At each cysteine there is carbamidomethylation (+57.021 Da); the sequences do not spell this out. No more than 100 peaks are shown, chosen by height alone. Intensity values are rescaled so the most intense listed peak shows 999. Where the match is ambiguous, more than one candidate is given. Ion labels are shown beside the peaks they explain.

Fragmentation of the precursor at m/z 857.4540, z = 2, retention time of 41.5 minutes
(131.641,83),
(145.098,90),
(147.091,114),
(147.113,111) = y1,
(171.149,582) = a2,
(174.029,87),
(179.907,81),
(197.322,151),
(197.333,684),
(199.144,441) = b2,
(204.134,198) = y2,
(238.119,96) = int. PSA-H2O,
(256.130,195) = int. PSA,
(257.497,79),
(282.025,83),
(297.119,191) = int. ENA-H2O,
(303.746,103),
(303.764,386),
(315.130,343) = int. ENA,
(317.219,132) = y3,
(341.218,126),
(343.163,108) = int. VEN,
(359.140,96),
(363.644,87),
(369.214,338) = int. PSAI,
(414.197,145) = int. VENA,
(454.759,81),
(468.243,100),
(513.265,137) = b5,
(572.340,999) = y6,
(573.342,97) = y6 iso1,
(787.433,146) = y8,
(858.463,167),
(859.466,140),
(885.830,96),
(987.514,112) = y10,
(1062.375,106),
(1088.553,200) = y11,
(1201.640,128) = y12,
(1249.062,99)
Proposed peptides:
1. VVENALTEASQPSAIGK (prob. 99%)
PTMs: none
Calculated mass: 1712.8945 Da
Explained intensity: 61%
Backbone bonds with an ion: 9 of 16
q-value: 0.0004
From protein: Dentin sialophosphoprotein (DSPP, F7BYK3)
Precursor neutral mass: 1712.893 Da

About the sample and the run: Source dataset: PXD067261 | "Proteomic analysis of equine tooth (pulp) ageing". organism=Equus caballus. Recorded for this sample: material: dental pulp of cheek tooth; extract: guanidine hydrochloride extract. Protease for the digest: trypsin. Data acquired on Q Exactive HF.